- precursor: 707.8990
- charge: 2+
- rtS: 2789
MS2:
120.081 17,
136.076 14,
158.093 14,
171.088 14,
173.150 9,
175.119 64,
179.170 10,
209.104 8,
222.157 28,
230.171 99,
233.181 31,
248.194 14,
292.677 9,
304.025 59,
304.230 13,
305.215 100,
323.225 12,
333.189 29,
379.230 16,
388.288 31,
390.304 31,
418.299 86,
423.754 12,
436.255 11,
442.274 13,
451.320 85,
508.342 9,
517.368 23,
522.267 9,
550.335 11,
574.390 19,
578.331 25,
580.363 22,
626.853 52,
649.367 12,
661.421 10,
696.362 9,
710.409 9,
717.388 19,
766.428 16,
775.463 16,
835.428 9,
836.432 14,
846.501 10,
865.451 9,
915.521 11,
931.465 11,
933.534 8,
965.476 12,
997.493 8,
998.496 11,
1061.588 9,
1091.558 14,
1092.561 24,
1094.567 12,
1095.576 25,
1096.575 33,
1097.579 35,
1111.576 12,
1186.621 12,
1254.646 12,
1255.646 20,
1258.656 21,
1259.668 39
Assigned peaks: [(451.320, "y1+"), (580.363, "y2+"), (766.428, "y4+"), (997.493, "y6+"), (418.299, "b1+"), (578.331, "b2+"), (649.367, "b3+"), (835.428, "b5+"), (390.304, "a1+"), (550.335, "a2+"), (305.215, "intact tag")]
Putative peptide: [+304.2071]-LC[+57.0215]AGEEK[+304.2071], good
Modified residues: a TMTpro tag on the N-terminus, carbamidomethylation on C2 and a TMTpro tag on K7
Molecular formula: C48[13C]14H105N11[15N]4O19S
Calculated mass: 1413.7783 Da
Explained intensity: 28%
Measured neutral mass: 1413.783 Da
Order not fixed by the main ion series: G4-E5

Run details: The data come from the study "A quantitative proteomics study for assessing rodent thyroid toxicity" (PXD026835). Species: Rattus norvegicus. Sample details: strain: Wistar (RjHan:WI), male; material: liver; fraction: 1. The enzyme used for digestion was trypsin. Fragmentation: HCD; instrument: Q Exactive HF.